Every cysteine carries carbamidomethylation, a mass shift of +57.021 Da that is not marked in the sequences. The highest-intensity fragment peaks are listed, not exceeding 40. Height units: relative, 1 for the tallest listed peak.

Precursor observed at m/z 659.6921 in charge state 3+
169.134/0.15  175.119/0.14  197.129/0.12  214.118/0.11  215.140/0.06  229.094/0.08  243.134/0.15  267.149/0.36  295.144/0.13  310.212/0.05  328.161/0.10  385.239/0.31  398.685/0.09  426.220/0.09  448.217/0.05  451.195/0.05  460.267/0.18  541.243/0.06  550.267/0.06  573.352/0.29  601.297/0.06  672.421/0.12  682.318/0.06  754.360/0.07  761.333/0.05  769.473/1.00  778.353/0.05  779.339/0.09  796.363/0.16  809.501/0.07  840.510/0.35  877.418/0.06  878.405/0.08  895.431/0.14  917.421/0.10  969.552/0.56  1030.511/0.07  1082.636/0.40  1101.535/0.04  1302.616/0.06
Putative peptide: FFSSVNNVLEAPVIWVR (confidence 99%)
Modifications: none
Chemical formula: C94H141N23O24
Mass error: +1.3 ppm
Matched intensity: 87%
Cleavages seen: 11 of 16
Protein: NADH dehydrogenase [ubiquinone] 1 beta subcomplex subunit 10 (PSYICH_LOCUS9742, A0A9P0D1Q4)
Location: 14-30
Taxon: Psylliodes chrysocephalus
Peak identities:
175.12,y1
460.27,y3
573.35,y4
672.42,y5
769.47,y6
385.24,y6++
840.51,y7
969.55,y8
1082.64,y9
295.14,b2
682.32,b6
796.36,b7
895.43,b8
451.20,b4-H2O
550.27,b5-H2O
778.35,b7-H2O
779.34,b7-NH3
877.42,b8-H2O
878.41,b8-NH3
267.15,a2
169.13,int. PV-CO
197.13,int. PV
214.12,int. VN
215.14,int. LE-CO
229.09,int. NN
243.13,int. LE
310.21,int. PVI
328.16,int. VNN

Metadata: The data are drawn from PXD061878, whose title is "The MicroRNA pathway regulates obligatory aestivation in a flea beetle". Origin (species): Psylliodes chrysocephalus. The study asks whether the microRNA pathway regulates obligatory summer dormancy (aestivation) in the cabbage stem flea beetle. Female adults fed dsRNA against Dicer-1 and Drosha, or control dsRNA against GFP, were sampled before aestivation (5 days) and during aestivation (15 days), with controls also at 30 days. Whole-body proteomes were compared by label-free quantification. Sample conditions: material: whole body, adult females (pool of 4). Enzyme: trypsin. Instrument: Q Exactive, HCD.